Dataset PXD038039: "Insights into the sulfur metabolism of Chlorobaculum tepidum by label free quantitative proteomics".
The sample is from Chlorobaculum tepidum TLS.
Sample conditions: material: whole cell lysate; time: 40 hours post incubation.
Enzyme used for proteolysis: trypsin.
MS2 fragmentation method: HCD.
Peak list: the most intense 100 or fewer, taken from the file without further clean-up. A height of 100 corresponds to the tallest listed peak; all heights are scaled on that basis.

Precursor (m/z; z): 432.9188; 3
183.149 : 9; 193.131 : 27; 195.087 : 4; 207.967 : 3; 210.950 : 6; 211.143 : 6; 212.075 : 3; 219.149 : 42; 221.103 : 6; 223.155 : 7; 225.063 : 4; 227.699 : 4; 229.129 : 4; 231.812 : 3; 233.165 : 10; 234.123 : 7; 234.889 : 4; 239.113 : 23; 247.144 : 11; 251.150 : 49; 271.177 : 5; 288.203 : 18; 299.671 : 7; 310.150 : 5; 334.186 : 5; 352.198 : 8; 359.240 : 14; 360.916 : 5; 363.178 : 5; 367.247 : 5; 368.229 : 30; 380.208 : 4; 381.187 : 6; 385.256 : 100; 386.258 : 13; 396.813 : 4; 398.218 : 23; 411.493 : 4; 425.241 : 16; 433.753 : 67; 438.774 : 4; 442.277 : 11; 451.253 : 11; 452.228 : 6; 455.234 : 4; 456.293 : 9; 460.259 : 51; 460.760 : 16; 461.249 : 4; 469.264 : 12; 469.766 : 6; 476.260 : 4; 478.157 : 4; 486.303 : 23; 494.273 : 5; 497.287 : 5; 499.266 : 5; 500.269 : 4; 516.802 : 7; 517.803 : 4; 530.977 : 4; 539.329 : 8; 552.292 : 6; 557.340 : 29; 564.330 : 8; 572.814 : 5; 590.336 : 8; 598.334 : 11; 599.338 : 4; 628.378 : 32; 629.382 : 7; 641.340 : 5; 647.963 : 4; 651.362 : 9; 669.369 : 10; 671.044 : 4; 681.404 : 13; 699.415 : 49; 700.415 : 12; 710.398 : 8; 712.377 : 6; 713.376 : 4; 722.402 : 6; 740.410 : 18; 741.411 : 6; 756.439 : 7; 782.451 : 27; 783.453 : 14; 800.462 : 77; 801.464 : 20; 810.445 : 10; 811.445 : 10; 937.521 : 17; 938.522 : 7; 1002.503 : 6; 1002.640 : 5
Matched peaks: int PL-CO at 183.15, y3 2+ at 193.13, int PL at 211.14, a2 at 219.15, int HT-H2O at 221.10, int LH-CO at 223.16, int HT at 239.11, b2 at 247.14, int LH at 251.15, y2-NH3 at 271.18, y2 at 288.20, b5 2+ at 299.67, int HTA at 310.15, int LHT-H2O at 334.19, int LHT at 352.20, y3-H2O at 367.25, y3-NH3 at 368.23, int HTAA at 381.19, y3 at 385.26, y3 13C at 386.26, int FLH at 398.22, y9-H2O 2+ at 460.26, y9-H2O 2+ 13C at 460.76, y9 2+ at 469.26, y9 2+ 13C at 469.77, y4 at 486.30, b4 at 497.29, int FLHT at 499.27, y10-H2O 2+ at 516.80, y5-H2O at 539.33, y5 at 557.34, y11-H2O 2+ at 590.34, b5 at 598.33, b5 13C at 599.34, y6 at 628.38, y6 13C at 629.38, b6-H2O at 651.36, b6 at 669.37, y7-H2O at 681.40, y7 at 699.42, y7 13C at 700.42, b7-H2O at 722.40, b7 at 740.41, b7 13C at 741.41, y8-H2O at 782.45, y8-H2O 13C at 783.45, y8 at 800.46, y8 13C at 801.46, y9 at 937.52, y9 13C at 938.52
Ranked matches:
* VFLHTAAATPLR (99%)
Formula: C60H97N17O15
Precursor mass error: -0.3 ppm
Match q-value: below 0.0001
From protein: 4-hydroxybutyrate coenzyme A transferase (cat2, Q8KGD9)
Neutral mass: 1295.735 Da